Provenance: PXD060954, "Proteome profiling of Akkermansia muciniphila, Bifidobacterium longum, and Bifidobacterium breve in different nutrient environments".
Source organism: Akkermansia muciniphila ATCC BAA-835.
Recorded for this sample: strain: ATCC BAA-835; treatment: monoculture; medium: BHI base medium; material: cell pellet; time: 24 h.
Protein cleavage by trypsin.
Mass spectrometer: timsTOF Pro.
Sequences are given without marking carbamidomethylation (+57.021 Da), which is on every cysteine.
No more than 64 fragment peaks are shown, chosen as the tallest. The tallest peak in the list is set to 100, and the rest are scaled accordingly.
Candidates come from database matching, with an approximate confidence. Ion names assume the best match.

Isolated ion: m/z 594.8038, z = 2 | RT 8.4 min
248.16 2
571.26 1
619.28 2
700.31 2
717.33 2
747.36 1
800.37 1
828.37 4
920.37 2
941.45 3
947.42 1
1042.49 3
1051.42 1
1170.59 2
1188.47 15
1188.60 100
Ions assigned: 248.16: y2 +TK, 571.26: b5, 700.31: b6 +E, 828.37: b7 +Q, 941.45: b8 +I, 1042.49: b9 +T, 800.37: a7, 1188.60: parent
Assignment: GMRPEEQITK
Posterior probability: 0.90
PTMs: none
Intensity explained: 81%
Backbone bonds with an ion: 5 of 9
Protein: Carbohydrate-selective porin OprB (Amuc_2127, B2UPQ8)
Residues: 60-69
Precursor neutral mass: 1187.593 Da
Residues the ladder does not order: G1-E5